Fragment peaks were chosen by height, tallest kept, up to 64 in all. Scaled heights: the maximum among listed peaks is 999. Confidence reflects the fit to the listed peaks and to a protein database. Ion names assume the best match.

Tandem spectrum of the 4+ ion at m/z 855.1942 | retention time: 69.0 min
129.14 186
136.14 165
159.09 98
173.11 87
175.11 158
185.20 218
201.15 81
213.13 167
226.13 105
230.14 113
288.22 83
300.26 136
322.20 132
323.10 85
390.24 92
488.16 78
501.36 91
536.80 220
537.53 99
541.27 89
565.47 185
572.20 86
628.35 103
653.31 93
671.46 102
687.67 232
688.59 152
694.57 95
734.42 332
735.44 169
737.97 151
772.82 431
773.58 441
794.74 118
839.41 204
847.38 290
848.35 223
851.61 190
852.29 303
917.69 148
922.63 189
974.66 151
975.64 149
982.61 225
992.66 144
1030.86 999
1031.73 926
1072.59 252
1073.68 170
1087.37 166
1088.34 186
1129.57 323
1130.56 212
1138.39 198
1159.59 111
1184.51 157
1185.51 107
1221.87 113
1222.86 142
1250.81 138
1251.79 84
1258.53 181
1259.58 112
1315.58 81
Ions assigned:
y1 +R	175.11
y3 +SQ	390.24
y6 +SQE	734.42
y7 +L	847.38
y8++ +Q	488.16
y9 +P	1072.59
y9++	536.80
y10 +G	1129.57
y10++	565.47
y11 +E	1258.53
b2 +VL	213.13
b3 +S	300.26
b16++	794.74
a2	185.20
y6 isotope	735.44
y9 isotope	1073.68
y10 isotope	1130.56
y11 isotope	1259.58
Possible peptides:
1. VLSPAECPQLRPPGAAVATTSLEGPQLSQESQR: 90%
Modified residues: none | Formula: C145H241N43O50S | Bonds covered: 11 of 32 | Protein match: KN motif and ankyrin repeat domain-containing protein 2 (Kank2, Q8BX02) | Protein positions: 530-562 | Order taken from the database: V1-L2, P4-A16, V17-L22, S28-E30, S31-Q32

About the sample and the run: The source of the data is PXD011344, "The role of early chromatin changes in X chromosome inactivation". This sample is of Mus musculus origin. Sample conditions: strain: TX1072 female embryonic stem cell line or derived clone; material: embryonic stem cell nuclear extract; extract: anti-FLAG immunoprecipitation, on-bead digest. Digestion enzyme: trypsin. Instrument: Orbitrap Fusion (fragmentation by HCD). The fragment scans are low resolution (about ±0.5 m/z).